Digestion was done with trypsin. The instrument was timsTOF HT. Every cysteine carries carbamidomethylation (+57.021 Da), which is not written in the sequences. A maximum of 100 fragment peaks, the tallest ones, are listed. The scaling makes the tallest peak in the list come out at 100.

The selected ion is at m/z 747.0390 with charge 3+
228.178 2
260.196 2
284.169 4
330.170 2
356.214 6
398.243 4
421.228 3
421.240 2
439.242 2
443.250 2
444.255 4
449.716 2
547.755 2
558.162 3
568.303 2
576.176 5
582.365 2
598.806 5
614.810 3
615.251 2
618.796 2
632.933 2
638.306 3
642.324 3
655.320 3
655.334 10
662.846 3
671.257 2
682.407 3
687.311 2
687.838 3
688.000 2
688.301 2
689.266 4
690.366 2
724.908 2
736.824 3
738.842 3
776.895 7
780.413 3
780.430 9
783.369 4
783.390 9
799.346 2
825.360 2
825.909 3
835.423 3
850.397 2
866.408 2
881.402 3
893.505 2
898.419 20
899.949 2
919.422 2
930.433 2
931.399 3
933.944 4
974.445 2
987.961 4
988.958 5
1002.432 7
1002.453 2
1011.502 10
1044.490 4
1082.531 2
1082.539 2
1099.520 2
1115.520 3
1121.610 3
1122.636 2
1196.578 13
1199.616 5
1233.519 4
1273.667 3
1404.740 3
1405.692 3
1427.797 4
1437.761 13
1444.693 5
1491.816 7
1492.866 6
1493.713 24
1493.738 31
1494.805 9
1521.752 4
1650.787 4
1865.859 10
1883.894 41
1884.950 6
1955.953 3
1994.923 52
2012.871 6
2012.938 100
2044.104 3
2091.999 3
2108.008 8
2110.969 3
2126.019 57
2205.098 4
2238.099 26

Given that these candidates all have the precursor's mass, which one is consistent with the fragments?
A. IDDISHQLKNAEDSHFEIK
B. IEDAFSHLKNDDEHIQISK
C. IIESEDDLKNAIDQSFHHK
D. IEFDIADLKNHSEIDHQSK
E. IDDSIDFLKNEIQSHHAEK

Answer: C
b and y ions with a match: 2 for A, 1 for B, 21 for C, 1 for D and 1 for E.

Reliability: confident, 99%
Annotated peaks:
ion	m/z
y2	284.169
y3	421.228
y4	568.303
y5	655.334
y6	783.390
y7	898.419
y7 2+	449.716
y8	1011.502
y9	1082.539
y10	1196.578
y11 2+	662.846
y12	1437.761
y13 2+	776.895
y16	1883.894
y17	2012.938
y18	2126.019
b3	356.214
b4	443.250
b6	687.311
b11 2+	614.810
b17	1955.953
y5-NH3	638.306
y7-NH3	881.402
y14-NH3	1650.787
y14-NH3 2+	825.909
y16-H2O	1865.859
y16-NH3 2+	933.944
y17-H2O	1994.923
y18-H2O	2108.008